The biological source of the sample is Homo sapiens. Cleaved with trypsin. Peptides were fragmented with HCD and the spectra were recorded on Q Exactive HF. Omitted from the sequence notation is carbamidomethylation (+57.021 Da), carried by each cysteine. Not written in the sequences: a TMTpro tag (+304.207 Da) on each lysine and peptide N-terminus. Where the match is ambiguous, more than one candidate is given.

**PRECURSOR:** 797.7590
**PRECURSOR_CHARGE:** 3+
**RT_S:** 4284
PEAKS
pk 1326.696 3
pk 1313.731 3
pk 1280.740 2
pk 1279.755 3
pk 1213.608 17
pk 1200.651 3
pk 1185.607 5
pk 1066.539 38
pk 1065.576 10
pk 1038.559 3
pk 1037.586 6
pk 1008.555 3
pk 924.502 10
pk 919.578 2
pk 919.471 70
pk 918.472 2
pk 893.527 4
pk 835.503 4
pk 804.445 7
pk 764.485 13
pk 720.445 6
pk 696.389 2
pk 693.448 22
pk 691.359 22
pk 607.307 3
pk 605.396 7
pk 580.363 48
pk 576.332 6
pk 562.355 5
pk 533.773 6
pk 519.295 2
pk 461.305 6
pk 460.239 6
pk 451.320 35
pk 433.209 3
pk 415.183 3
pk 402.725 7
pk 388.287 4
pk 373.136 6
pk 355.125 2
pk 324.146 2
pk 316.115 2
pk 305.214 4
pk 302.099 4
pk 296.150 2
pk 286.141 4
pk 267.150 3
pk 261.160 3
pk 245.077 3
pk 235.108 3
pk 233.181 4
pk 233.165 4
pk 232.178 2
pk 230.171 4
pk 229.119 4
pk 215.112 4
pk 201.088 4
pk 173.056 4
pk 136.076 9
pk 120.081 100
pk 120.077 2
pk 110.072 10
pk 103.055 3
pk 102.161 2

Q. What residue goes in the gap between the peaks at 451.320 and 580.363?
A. The two peaks differ by 129.043; this matches glutamate (E), residue mass 129.043.

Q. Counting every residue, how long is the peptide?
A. 16 amino acid residues.

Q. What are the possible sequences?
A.
1) GVDDLDFFIGDEAIEK | high

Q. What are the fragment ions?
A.
120.081 → Imm-F
173.056 → int GD
201.088 → int EA
229.119 → int DL
233.165 → int FI-CO
245.077 → int DE
261.160 → int FI
286.141 → int IGD
302.099 → int GDE
305.214 → intact tag
316.115 → int DEA
373.136 → int GDEA
415.183 → int IGDE
433.209 → int FIGD
451.320 → y1
461.305 → b2
562.355 → y2-H2O
576.332 → b3
580.363 → y2
691.359 → b4
693.448 → y3
764.485 → y4
804.445 → b5
893.527 → y5
919.471 → b6
1008.555 → y6
1065.576 → y7
1066.539 → b7
1185.607 → a8
1213.608 → b8
1326.696 → b9

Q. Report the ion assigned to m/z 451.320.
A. For m/z 451.320, the assignment is y1: the last residue (K), charge 1+.

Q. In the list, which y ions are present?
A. y1, y2, y3, y4, y5, y6 and y7.

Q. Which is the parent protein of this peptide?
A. Actin-related protein 3 (ACTR3, P61158), residues 54 to 69.